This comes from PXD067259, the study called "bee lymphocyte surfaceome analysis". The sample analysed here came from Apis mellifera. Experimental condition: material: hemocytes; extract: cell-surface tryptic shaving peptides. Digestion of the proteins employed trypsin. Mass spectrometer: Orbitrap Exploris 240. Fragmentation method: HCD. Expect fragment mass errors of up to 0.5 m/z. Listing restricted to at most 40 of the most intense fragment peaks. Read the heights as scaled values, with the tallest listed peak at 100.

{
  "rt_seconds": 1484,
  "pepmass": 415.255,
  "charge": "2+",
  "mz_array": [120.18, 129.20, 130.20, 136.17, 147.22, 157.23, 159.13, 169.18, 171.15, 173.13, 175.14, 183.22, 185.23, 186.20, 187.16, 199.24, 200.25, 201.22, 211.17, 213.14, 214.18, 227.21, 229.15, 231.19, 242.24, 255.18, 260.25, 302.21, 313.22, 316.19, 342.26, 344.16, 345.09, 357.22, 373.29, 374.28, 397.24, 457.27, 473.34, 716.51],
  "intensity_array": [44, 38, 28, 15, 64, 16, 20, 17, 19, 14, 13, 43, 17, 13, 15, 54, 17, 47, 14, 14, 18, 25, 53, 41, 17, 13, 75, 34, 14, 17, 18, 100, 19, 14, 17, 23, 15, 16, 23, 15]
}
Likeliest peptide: LDDLILK, 98%
Mods: none; Chemical formula: C38H68N8O12; Calculated mass: 828.4957 Da; Bonds covered: 6 of 6; Source protein: Larval-specific very high density lipoprotein precursor (726182, A0A7M6UWP8); Order not fixed by the main ion series: none
Marked peaks: 147.22 [y1]; 260.25 [y2]; 373.29 [y3]; 716.51 [y6]; 229.15 [b2]; 344.16 [b3]; 457.27 [b4]; 129.20 [y1-H2O]; 242.24 [y2-H2O]; 211.17 [b2-H2O]; 201.22 [a2]; 316.19 [a3]